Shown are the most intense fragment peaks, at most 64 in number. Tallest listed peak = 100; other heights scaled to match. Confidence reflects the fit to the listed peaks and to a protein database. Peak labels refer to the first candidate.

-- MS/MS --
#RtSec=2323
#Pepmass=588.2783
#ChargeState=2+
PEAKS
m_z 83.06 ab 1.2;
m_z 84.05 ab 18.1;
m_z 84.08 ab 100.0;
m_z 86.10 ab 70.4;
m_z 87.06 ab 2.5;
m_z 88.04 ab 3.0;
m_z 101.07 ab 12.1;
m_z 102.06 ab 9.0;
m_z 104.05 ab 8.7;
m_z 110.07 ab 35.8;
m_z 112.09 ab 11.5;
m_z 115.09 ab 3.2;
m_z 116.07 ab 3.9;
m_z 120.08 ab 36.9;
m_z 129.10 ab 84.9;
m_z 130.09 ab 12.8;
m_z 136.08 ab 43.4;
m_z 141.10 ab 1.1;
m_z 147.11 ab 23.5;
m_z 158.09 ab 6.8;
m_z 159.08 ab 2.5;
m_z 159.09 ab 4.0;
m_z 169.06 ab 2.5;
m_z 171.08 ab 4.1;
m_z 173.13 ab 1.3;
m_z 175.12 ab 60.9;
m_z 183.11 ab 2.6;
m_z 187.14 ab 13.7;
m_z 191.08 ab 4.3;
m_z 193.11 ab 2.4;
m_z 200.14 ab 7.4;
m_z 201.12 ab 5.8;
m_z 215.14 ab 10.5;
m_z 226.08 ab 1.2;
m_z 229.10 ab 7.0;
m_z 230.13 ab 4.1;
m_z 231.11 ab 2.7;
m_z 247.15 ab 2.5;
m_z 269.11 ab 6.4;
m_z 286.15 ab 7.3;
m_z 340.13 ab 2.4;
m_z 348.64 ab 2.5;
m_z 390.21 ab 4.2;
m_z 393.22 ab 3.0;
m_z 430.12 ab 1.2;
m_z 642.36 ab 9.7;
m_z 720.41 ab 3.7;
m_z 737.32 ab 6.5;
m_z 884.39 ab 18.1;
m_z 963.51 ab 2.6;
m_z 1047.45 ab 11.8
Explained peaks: y1 = 175.12 | y6 = 737.32 | y7 = 884.39 | y8 = 1047.45 | y1-NH3 = 158.09 | Imm-E-H2O = 84.05 | Imm-K-NH3 = 84.08 | Imm-N = 87.06 | Imm-D = 88.04 | Imm-E = 102.06 | Imm-R-NH3 = 112.09 | Imm-F = 120.08 | Imm-Y = 136.08
Call: KYFGENFDR
Conf.: 98%
Other possibilities: none in contention
Calculated monoisotopic mass: 1174.5407 Da
Precursor mass error: +1.1 ppm
Explained intensity: 46%
Bonds covered: 4 of 8
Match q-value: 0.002
Neutral mass: 1174.542 Da
Order taken from the database: G4-D8

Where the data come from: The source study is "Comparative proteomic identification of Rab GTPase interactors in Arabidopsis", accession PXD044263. The specimen is from Arabidopsis thaliana. Recorded for this sample: strain: Col-0; material: roots; treatment: naphthyl acetic acid; dose: 5 µM; time: 3 days after treatment (17 days growth); medium: 0.3x Murashige and Skoog, 1% sucrose, liquid; extract: anti-GFP co-immunoprecipitation of crosslinked microsomes. The protease used was trypsin. MS used: Q Exactive.